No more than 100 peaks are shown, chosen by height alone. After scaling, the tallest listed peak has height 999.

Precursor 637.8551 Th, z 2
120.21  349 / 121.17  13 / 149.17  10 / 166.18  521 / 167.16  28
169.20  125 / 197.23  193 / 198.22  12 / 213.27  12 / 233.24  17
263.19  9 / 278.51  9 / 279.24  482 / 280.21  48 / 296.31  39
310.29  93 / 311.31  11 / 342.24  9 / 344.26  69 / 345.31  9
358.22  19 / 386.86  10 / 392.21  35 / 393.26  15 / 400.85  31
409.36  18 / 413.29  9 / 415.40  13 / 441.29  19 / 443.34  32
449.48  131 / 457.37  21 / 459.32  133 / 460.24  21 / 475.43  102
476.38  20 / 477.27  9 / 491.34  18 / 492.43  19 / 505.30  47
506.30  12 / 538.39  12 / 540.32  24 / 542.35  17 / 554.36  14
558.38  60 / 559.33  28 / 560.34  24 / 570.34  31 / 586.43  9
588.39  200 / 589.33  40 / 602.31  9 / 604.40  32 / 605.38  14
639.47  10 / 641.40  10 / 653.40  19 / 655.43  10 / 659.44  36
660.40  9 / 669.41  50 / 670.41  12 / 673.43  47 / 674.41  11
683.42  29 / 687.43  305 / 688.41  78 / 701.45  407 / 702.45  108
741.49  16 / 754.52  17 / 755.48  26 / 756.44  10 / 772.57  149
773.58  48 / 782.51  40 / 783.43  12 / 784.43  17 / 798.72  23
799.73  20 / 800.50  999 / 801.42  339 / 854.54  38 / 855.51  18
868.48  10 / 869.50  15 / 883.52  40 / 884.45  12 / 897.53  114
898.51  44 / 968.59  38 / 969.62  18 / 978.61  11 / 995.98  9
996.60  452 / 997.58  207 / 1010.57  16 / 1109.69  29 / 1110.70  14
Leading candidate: VPVFDEIPVLF 99%
Formula: C64H95N11O16 | Precursor error: -0.1 ppm | Organism: Ruminiclostridium cellulolyticum | Precursor neutral mass: 1273.696 Da | Residues whose order the peaks leave open: V1-P2
Assigned peaks:
120.21 → immonium F
166.18 → y1
169.20 → a2
197.23 → b2
279.24 → y2
296.31 → b3
443.34 → b4
457.37 → y4-H2O
475.43 → y4
476.38 → y4+i
540.32 → b5-H2O
558.38 → b5
559.33 → b5+i
588.39 → y5
589.33 → y5+i
659.44 → a6
669.41 → b6-H2O
670.41 → b6-H2O+i
687.43 → b6
688.41 → b6+i
772.57 → a7
782.51 → b7-H2O
783.43 → b7-H2O+i
800.50 → b7
801.42 → b7+i
897.53 → b8
898.51 → b8+i
968.59 → a9
996.60 → b9
997.58 → b9+i
1109.69 → b10
1110.70 → b10+i

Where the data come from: Recorded for this sample: organism: Ruminiclostridium cellulolyticum + Desulfovibrio vulgaris + Methanospirillum hungatei + Methanosaeta concilii; strain: H10 + Hildenborough + JF-1 + GP6; material: cells (quad-culture cell pellet); medium: modified VM medium with 10 g/L cellulose. Protein digestion was performed with trypsin. How were the spectra acquired? On LTQ Orbitrap Elite, using HCD. Fragment m/z values are accurate only to about 0.5.